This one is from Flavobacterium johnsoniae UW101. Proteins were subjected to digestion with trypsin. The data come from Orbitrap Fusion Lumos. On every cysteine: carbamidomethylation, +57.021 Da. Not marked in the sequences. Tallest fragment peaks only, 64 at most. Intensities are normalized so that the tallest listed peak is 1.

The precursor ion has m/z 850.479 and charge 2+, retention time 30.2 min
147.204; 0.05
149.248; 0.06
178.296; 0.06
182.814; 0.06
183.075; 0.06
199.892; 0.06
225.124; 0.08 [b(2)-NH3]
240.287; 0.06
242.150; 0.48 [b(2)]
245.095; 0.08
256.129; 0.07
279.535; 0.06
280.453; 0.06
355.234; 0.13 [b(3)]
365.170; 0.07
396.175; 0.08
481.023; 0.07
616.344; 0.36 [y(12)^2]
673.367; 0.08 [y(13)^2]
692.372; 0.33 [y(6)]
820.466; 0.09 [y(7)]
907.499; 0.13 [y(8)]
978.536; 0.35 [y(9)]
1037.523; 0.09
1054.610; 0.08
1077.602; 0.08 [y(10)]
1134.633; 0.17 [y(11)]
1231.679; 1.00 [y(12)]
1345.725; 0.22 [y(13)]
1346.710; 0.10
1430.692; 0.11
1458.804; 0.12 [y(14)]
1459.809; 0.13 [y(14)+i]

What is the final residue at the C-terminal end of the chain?
Arginine, written R.

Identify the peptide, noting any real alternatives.
LQLNPGVASKPLSGYR
Chance of being right: 99%

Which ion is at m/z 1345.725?
At m/z 1345.725 the ion is y(13), which denotes the last 13 residues (NPGVASKPLSGYR), charge 1+.

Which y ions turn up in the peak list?
y6, y7, y8, y9, y10, y11, y12, y13 and y14.